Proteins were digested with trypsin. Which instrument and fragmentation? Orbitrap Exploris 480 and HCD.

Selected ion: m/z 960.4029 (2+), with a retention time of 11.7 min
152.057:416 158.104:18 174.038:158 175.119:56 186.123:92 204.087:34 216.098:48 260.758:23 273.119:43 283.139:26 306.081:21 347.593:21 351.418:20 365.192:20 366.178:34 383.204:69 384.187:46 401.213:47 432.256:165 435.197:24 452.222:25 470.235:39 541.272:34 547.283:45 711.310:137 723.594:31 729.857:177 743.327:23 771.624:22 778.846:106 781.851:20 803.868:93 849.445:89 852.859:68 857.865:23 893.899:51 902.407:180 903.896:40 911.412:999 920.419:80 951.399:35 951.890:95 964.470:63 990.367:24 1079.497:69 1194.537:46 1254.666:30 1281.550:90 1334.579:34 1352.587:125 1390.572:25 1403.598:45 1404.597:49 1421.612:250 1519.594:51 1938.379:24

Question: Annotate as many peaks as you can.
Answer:
y1 +R	175.119
y4 +GTV	432.256
y5 +D	547.283
y8 +SSK	849.445
y9 +D	964.470
y10 +D	1079.497
y11 +D	1194.537
y12 +S	1281.550
y13 +A	1352.587
y14 +S(+79.97)	1519.594
y16++ +GK	852.859
b2 +TN	216.098
b3 +G	273.119
b4 +K	401.213
y13-H2O	1334.579
y14-H3PO4	1421.612
y14-H3PO4++	711.310
y16-H3PO4++	803.868
b4-H2O	383.204
b4-NH3	384.187
b5-H3PO4	470.235
b6-H3PO4	541.272
b8-H3PO4	743.327
b14-H3PO4	1390.572
precursor-H3PO4++	911.412
precursor-H2O++	951.399
precursor-NH3++	951.890
int GK	186.123

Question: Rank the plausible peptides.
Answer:
1. TNGKS(+79.97)ASDDDSSKDGTVR | very high

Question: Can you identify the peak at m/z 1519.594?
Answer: At m/z 1519.594: y14, corresponding to the last 14 residues (SASDDDSSKDGTVR), charge 1+.